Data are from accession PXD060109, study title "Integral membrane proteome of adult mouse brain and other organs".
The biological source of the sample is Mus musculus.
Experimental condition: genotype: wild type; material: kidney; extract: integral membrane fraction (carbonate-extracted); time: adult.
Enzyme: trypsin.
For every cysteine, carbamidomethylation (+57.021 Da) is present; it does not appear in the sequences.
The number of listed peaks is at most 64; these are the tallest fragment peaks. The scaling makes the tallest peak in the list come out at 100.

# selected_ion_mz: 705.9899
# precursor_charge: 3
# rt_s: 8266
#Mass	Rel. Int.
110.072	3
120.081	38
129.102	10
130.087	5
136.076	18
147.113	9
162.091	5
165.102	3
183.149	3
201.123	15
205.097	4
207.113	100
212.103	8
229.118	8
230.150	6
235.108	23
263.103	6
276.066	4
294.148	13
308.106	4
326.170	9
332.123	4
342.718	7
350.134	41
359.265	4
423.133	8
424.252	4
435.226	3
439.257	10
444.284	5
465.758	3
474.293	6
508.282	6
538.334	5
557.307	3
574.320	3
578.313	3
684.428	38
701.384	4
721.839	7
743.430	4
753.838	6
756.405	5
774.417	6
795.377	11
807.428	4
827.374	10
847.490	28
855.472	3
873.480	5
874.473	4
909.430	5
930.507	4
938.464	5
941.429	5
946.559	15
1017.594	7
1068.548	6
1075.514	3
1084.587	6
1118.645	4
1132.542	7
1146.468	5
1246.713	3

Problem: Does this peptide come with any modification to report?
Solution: Yes, report oxidation on M17.

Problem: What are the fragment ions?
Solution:
m/z 147.113: y(1)
m/z 294.148: y(2)
m/z 508.282: y(4)
m/z 807.428: y(7)
m/z 938.464: y(8)
m/z 1132.542: y(10)
m/z 753.838: y(13)^2
m/z 827.374: y(14)^2
m/z 941.429: y(16)^2
m/z 235.108: b(2)
m/z 350.134: b(3)
m/z 129.102: y(1)-H2O
m/z 130.087: y(1)-NH3
m/z 230.150: y(2)-CH4SO
m/z 444.284: y(4)-CH4SO
m/z 743.430: y(7)-CH4SO
m/z 874.473: y(8)-CH4SO
m/z 1068.548: y(10)-CH4SO
m/z 721.839: y(13)-CH4SO^2
m/z 795.377: y(14)-CH4SO^2
m/z 909.430: y(16)-CH4SO^2
m/z 332.123: b(3)-H2O
m/z 207.113: a(2)
m/z 201.123: int DI-CO
m/z 229.118: int DI
m/z 263.103: int FD
m/z 276.066: int CD
m/z 308.106: int FC
m/z 423.133: int FCD
m/z 110.072: immonium H
m/z 120.081: immonium F

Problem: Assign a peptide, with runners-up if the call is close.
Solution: SFDIFCDVGHMALDTLM[Oxidation]K
P(correct): 99%

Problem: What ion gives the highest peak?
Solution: m/z 207.113 represents a(2), namely the first 2 residues (SF), charge 1+, minus CO.

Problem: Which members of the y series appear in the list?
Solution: y1, y2, y4, y7, y8, y10, y13, y14 and y16.

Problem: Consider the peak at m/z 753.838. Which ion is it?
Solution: The peak at m/z 753.838 belongs to y(13)^2, i.e. the last 13 residues (CDVGHMALDTLMK), charge 2+.